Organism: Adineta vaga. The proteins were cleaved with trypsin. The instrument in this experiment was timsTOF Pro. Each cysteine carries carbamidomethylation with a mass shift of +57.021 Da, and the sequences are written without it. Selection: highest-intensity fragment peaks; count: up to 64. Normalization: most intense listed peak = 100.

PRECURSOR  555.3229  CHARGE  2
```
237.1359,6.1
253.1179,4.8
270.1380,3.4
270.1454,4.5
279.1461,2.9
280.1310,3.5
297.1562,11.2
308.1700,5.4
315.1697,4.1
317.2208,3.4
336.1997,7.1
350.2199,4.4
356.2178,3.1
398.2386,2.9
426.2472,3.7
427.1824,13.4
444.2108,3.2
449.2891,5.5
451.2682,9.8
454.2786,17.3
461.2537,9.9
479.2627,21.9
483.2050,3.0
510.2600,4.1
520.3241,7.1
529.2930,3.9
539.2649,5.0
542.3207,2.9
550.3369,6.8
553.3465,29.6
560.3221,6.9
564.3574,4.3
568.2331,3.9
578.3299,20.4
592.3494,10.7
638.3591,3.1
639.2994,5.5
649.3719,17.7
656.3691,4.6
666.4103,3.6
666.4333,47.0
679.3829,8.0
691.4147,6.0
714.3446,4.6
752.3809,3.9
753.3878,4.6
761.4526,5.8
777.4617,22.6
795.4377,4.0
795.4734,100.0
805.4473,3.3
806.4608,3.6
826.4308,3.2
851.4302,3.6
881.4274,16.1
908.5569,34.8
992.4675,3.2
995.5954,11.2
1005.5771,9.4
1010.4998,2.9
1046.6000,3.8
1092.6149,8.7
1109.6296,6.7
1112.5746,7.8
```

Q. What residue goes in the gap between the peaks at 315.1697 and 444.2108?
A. The difference is 129.0411, which corresponds to glutamate (E), residue mass 129.0426.

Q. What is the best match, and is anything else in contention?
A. NSIELVHVAK
Confidence: firm, 99%

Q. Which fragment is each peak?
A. y3 (317.2208) | y4 (454.2786) | y5 (553.3465) | y6 (666.4333) | y7 (795.4734) | y7²⁺ (398.2386) | y8 (908.5569) | y9 (995.5954) | b3 (315.1697) | b4 (444.2108) | b6 (656.3691) | y7-H2O (777.4617) | b3-H2O (297.1562) | b4-NH3 (427.1824) | b6-H2O (638.3591) | parent (1109.6296) | int(VH) (237.1359) | int(LVH) (350.2199) | int(IEL) (356.2178) | int(LVHV) (449.2891) | int(ELVH) (479.2627)